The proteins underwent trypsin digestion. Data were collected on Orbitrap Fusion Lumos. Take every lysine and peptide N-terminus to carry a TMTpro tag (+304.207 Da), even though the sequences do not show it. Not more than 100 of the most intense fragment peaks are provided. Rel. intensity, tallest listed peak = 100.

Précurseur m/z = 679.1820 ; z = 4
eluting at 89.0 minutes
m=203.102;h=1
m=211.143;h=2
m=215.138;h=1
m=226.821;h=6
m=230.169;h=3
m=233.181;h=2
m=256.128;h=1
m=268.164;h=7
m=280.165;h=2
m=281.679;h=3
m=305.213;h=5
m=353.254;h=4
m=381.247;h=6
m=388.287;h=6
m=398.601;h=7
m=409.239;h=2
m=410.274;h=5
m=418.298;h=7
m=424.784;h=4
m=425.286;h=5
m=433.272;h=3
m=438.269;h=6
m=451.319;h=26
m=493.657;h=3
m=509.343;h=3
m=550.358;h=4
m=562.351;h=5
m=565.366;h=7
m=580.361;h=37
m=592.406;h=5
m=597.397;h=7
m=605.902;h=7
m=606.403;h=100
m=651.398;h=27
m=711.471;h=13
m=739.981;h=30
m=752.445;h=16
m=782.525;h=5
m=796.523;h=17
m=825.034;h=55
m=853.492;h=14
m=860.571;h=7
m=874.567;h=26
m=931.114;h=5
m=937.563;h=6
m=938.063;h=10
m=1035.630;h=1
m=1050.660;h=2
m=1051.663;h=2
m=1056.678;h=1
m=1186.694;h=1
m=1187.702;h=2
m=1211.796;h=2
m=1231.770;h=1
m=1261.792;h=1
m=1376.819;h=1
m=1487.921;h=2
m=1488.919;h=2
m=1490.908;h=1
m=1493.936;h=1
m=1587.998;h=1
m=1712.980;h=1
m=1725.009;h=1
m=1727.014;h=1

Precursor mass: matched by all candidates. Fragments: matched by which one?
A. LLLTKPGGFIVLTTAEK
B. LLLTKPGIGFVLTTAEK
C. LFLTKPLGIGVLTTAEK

LFLTKPLGIGVLTTAEK, listed as C. Compare the matched b and y ions: 10 for A, 10 for B and 15 for C.

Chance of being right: 0.99
Matched peaks: b5++ (606.403), b10++ (825.034), y2+ (580.361), b8++ (739.981), y3+ (651.398), b11++ (874.567), y1+ (451.319), b9++ (796.523), y4+ (752.445), y5+ (853.492), b7++ (711.471), b1+ (418.298), b2+ (565.366), PLG internal (268.164), b5-H2O++ (597.397), PLGIG internal (438.269), PLGI internal (381.247), tag ion (305.213), b12++ (931.114), y2-H2O+ (562.351), y2-H2O++ (281.679), PL internal (211.143), b5+ (1211.796), TT internal (203.102), LT internal (215.138)